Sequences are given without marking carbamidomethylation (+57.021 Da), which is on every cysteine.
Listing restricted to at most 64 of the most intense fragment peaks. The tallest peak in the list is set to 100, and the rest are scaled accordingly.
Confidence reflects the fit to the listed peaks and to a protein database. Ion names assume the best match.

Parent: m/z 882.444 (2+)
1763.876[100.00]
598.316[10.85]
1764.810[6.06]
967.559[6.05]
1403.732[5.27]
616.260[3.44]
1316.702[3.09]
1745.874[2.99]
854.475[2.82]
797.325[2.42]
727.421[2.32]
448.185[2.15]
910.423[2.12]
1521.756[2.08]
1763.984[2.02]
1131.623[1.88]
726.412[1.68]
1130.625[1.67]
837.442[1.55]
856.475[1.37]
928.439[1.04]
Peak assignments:
- 448.185: b4
- 598.316: y6
- 616.260: b5-H2O
- 726.412: y7
- 797.325: b6
- 837.442: y8-NH3
- 854.475: y8
- 910.423: b7
- 967.559: y9
- 1130.625: y10
- 1131.623: y10 13C
- 1316.702: y11
- 1403.732: y12
- 1763.876: precursor
Best match: SCLSWYLQKPGEAPK
Reliability: 0.99
Molecular formula: C80H122N20O23S; Theoretical neutral mass: 1762.8712 Da; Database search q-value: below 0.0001; Measured neutral mass: 1762.873 Da

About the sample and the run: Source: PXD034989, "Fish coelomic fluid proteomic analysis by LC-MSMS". For digestion, trypsin was used. Acquisition instrument: timsTOF Pro.